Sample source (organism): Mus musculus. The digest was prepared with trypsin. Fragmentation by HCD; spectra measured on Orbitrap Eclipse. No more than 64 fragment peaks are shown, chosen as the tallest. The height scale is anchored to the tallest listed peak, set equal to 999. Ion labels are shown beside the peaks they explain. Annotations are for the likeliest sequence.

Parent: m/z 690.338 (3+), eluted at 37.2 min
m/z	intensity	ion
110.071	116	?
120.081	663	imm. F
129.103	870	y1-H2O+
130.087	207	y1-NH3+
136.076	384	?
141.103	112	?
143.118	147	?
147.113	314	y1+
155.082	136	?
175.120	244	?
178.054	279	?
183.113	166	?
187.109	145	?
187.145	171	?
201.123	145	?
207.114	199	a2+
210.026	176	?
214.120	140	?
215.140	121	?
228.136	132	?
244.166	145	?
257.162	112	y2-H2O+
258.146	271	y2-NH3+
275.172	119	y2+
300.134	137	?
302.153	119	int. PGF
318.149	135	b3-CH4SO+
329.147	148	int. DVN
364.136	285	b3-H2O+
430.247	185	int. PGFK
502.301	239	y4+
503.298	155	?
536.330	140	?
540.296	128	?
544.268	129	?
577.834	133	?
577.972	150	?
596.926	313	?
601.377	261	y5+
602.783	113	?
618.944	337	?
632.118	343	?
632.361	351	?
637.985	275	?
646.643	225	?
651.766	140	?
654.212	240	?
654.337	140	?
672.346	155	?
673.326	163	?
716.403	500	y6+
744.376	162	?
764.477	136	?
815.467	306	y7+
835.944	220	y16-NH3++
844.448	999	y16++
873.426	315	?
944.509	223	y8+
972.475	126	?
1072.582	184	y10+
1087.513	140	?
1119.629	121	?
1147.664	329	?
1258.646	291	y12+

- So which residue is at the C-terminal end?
  K = lysine.

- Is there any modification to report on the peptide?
  Modified: yes (oxidation on M3).

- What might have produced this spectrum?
  FSM(+15.99)PGFKGEGAEVDVNLQK (0.99)

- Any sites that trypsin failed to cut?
  Missed after K7; count 1.

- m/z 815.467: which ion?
  m/z 815.467, ion y7+, the last 7 residues (VDVNLQK), charge 1+.

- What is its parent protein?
  AHNAK nucleoprotein (Ahnak, E9Q616), residues 1637 to 1655.

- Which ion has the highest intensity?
  The ion y16++ gives the peak at m/z 844.448; it corresponds to the last 16 residues (PGFKGEGAEVDVNLQK), charge 2+.